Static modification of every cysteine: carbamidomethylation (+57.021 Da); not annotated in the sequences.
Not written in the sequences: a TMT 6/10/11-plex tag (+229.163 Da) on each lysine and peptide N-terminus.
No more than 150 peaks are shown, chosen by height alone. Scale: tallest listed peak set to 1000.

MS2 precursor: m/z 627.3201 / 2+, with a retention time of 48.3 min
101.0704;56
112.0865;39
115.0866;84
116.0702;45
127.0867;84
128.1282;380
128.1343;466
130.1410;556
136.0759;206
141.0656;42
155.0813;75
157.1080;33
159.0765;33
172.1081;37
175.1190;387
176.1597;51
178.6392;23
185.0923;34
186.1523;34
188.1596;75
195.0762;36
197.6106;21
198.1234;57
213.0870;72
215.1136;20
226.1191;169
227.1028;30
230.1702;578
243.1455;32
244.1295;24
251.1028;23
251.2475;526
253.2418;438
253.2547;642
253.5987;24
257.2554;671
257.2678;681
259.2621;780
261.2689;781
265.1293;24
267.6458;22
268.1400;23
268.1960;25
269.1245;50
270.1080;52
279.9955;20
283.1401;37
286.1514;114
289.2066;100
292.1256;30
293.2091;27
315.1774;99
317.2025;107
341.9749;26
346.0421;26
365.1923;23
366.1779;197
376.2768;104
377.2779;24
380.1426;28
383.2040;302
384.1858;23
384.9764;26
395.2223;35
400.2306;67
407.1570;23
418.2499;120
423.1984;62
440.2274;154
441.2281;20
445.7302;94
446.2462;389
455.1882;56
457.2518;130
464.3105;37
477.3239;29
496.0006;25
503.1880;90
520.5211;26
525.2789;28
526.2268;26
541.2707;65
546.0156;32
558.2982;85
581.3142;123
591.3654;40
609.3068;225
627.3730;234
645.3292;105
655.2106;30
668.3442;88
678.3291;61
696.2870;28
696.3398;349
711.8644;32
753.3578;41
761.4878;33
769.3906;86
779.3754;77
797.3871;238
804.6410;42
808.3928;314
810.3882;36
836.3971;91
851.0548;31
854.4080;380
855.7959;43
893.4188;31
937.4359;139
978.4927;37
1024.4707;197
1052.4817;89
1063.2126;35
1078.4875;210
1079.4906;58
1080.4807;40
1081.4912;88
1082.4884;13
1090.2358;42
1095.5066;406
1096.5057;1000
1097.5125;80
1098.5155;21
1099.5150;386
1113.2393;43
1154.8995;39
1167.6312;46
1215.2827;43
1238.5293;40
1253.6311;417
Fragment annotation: imm(Q) (101.0704); imm(R-NH3) (112.0865); reporter (128.1282); reporter (128.1343); reporter (130.1410); imm(Y) (136.0759); y1-H2O (157.1080); y1 (175.1190); tag ion (230.1702); internal-GPQ (283.1401); y2-NH3 (286.1514); a1 (289.2066); b1 (317.2025); internal-EYS (380.1426); y3-NH3 (383.2040); internal-TGPQ (384.1858); y3 (400.2306); a2 (418.2499); y4-NH3 (440.2274); y4-NH3 isotope (441.2281); b2 (446.2462); y4 (457.2518); y5-NH3 (541.2707); y5 (558.2982); a3 (581.3142); b3 (609.3068); y6 (645.3292); a4 (668.3442); b4-H2O (678.3291); b4 (696.3398); a5 (769.3906); b5-H2O (779.3754); b5 (797.3871); y7 (808.3928); b6-H2O (836.3971); b6 (854.4080); y8 (937.4359); p (1253.6311)
Top hit: SEYSTGPQR 0.99
Mods: only the fixed ones; Formula: C50[13C]4H85N14[15N]O19; Monoisotopic mass: 1252.6251 Da; Explained intensity: 40%; Source protein: Zinc transporter ZIP11 (MGAL_10B045324, A0A8B6EEY5); Species: Mytilus galloprovincialis; Precursor neutral mass: 1252.626 Da

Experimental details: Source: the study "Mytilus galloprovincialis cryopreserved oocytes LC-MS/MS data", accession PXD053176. Organism(s): Mytilus galloprovincialis. The sample: material: oocytes; multiplexed conditions: seawater control, DMSO 1.5 M, ethylene glycol 1.5 M, each cryoprotectant with flash freezing or monitored slow freezing; fraction: 2. Protein digestion was performed with trypsin. For these measurements the instrument was LTQ Orbitrap Elite.